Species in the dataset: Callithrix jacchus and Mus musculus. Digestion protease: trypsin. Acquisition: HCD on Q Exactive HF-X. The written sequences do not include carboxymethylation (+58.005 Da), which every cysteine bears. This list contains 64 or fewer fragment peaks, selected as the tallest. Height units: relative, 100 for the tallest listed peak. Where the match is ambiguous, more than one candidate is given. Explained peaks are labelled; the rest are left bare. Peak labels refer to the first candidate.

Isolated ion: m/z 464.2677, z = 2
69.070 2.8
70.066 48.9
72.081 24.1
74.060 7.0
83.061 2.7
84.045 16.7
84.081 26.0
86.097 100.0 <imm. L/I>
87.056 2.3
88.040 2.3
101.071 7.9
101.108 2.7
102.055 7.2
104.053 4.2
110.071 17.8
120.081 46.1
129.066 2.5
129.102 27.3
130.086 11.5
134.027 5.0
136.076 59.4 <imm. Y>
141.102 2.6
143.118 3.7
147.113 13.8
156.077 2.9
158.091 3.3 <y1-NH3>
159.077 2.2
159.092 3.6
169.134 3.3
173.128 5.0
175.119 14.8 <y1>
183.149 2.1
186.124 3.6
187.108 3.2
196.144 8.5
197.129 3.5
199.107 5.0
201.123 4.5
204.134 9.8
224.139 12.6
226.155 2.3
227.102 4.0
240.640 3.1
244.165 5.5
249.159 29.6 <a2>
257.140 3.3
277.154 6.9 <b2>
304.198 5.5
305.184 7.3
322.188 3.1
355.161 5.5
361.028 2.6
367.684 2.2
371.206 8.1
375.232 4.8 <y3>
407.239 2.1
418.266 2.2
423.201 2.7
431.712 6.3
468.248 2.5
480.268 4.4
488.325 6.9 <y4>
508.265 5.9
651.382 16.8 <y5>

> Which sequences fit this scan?
1. YLYLSLR (confidence 0.95)

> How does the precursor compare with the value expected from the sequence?
The error is -1.8 ppm relative to the theoretical m/z of 464.2686.